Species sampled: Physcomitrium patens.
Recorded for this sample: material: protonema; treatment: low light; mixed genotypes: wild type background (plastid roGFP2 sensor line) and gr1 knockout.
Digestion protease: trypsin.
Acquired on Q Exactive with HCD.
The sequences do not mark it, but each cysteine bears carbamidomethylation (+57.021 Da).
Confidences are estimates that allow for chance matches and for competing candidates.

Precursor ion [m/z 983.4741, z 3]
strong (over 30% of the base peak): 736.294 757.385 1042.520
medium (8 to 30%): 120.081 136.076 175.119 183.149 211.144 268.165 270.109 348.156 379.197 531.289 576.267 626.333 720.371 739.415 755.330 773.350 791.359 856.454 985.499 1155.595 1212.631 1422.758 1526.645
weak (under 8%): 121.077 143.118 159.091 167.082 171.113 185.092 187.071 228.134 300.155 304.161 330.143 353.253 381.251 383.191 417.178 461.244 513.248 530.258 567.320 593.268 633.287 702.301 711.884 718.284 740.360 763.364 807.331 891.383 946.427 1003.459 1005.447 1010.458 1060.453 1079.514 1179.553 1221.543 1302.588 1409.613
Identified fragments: 175.119 is y1, 304.161 is y2, 531.289 is y4, 757.385 is y6, 379.197 is y6^2, 856.454 is y7, 985.499 is y8, 1042.520 is y9, 1155.595 is y10, 1212.631 is y11, 1422.758 is y13, 711.884 is y13^2, 185.092 is b2, 348.156 is b3, 461.244 is b4, 576.267 is b5, 633.287 is b6, 791.359 is b8, 1060.453 is b11, 1526.645 is b15, 740.360 is y6-NH3, 513.248 is y9-NH3^2, 167.082 is b2-H2O, 330.143 is b3-H2O, 702.301 is b7-H2O, 773.350 is b8-H2O, 763.364 is a8, 143.118 is LG-CO internal, 171.113 is LG internal, 183.149 is PL-CO internal, 187.071 is GE internal, 211.144 is PL internal, 228.134 is NL internal, 268.165 is PLG internal, 270.109 is PGD internal, 300.155 is LGE internal, 381.251 is PLGL internal, 383.191 is DPLG internal, 417.178 is PGDF internal, 120.081 is imm. F, 136.076 is imm. Y
Matches:
1) PSYLDGSAPGDFGFDPLGLGEVPENLER	0.99
Formula: C132H194N32O45; Bonds covered: 17 of 27; Order not fixed by the main ion series: P1-S2, S7-A8, P9-D11, F12-D15, P16-L17, P23-E24, N25-L26